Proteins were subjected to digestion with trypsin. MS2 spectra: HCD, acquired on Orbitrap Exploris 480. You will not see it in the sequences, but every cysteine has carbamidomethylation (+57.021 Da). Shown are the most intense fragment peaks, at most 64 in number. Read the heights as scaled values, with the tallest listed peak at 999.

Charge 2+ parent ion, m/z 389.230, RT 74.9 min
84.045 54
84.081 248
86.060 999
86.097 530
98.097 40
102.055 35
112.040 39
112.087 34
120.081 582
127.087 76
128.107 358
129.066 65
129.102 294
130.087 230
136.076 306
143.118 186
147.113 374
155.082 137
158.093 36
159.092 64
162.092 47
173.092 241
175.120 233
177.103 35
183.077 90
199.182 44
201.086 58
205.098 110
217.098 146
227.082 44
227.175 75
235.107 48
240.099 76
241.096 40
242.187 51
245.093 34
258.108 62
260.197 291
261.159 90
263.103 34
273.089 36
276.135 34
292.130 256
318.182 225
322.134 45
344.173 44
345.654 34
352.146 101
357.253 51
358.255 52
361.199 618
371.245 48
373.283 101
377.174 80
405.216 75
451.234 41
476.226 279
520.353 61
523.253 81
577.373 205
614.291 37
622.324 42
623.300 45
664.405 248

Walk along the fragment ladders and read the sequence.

The precursor m/z of 389.230 at charge 2+ translates to a neutral mass of 776.445 Da.

Reading the y ions from the C-terminus, with water plus a proton (19.018) as the start:
y1 147.113: +128.095 = K
y2 260.197: +113.084 = L/I
y3 373.283: +113.086 = L/I
y4 520.353: +147.070 = F
y5 577.373: +57.020 = G
y6 664.405: +87.032 = S
Step from the last y ion to MH+: 113.05 = A with the terminal +42.01

From a start of one proton (1.007), the b ions read from the N-terminal end:
b2 201.086: +200.079 = perhaps A + E (order unknown)
b3 258.108: +57.022 = G

The match is the peptide (ac)-ASGFLLK. Its calculated mass is 776.443 Da. The steps do not tell L from I, so the letters chosen there are not shown by the ladders.

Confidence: good
Annotated peaks:
  147.113 y(1) +K
  260.197 y(2) +L
  373.283 y(3) +L
  520.353 y(4) +F
  577.373 y(5) +G
  664.405 y(6) +S
  201.086 b(2) +(ac)-AS
  258.108 b(3) +G
  129.102 y(1)-H2O
  130.087 y(1)-NH3
  242.187 y(2)-H2O
  183.077 b(2)-H2O
  240.099 b(3)-H2O
  86.060 a(1)
  173.092 a(2)
  177.103 GF-CO internal
  199.182 LL-CO internal
  205.098 GF internal
  227.175 LL internal
  261.159 FL internal
  292.130 SGF internal
  318.182 GFL internal
  405.216 SGFL internal
  84.081 immonium K-NH3
  86.097 immonium L/I
  120.081 immonium F